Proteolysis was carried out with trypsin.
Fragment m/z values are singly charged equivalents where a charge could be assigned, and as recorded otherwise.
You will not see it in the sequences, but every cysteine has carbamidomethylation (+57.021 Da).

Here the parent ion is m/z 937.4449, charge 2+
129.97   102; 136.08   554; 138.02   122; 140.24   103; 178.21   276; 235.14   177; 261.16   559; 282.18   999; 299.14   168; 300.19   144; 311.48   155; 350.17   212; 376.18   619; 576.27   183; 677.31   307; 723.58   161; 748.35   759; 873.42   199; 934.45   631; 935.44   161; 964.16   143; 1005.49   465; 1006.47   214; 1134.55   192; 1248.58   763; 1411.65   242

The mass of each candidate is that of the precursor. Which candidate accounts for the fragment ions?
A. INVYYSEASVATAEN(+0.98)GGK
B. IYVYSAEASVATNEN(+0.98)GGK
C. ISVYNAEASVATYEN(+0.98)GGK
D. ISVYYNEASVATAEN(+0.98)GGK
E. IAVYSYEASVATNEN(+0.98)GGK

ISVYYNEASVATAEN(+0.98)GGK, choice D. In terms of matched b and y ions, the counts are 7 for A, 3 for B, 5 for C, 10 for D and 2 for E.

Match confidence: 99%
Ions assigned:
mz,ion
282.18,b3-H2O
1248.58,y13
748.35,y8
934.45,y10
376.18,y4
261.16,y3
136.08,Y immonium
1005.49,y11
677.31,y7
1411.65,y14
350.17,SVY internal
576.27,y6
300.19,b3